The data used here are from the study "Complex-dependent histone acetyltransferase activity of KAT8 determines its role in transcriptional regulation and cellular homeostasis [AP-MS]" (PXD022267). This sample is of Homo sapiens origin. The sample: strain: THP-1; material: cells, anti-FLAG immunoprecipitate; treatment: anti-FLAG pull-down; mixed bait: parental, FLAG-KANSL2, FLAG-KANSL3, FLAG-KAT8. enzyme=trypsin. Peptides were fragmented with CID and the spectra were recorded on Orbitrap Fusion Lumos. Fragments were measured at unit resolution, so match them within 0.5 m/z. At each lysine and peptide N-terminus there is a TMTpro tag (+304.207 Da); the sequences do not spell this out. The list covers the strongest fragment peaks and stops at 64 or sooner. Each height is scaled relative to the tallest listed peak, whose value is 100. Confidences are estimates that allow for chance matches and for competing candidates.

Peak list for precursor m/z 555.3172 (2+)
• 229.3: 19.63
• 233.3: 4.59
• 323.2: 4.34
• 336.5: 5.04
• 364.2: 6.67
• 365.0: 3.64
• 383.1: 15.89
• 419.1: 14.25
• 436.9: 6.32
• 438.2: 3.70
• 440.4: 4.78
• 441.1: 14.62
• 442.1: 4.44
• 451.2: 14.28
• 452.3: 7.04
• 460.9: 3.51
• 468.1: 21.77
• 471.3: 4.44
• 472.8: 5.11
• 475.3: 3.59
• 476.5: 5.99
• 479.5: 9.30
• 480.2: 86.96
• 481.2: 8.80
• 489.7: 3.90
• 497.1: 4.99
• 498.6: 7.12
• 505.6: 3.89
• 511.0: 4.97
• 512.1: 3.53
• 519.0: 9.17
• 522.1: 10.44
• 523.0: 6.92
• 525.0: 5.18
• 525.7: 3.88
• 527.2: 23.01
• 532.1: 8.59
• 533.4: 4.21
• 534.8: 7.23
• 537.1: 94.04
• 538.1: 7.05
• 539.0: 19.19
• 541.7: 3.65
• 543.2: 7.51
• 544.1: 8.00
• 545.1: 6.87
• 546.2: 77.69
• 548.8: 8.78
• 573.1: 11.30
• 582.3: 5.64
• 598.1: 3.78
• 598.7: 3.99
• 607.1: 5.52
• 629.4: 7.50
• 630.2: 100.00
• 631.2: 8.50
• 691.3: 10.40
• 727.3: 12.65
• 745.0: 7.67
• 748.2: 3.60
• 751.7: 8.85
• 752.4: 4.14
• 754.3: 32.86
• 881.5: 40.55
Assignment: GGPGGPPGPL
Estimated confidence: firm, 99%
Close rivals: -
Error: -0.3 ppm
Intensity explained: 56%
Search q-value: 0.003
From protein: RNA-binding protein EWS (EWSR1, Q01844)
Precursor neutral mass: 1108.620 Da
Order not shown by the fragments: P3-G4, P7-G8, P9-L10
What each peak is:
| m/z | ion |
|---|---|
| 383.1 | y4 |
| 480.2 | y5 |
| 537.1 | y6 |
| 691.3 | y8 |
| 748.2 | y9 |
| 419.1 | b2 |
| 573.1 | b4 |
| 630.2 | b5 |
| 727.3 | b6 |
| 881.5 | b8 |
| 546.2 | precursor-H2O++ |
| 481.2 | y5 isotope |
| 538.1 | y6 isotope |
| 631.2 | b5 isotope |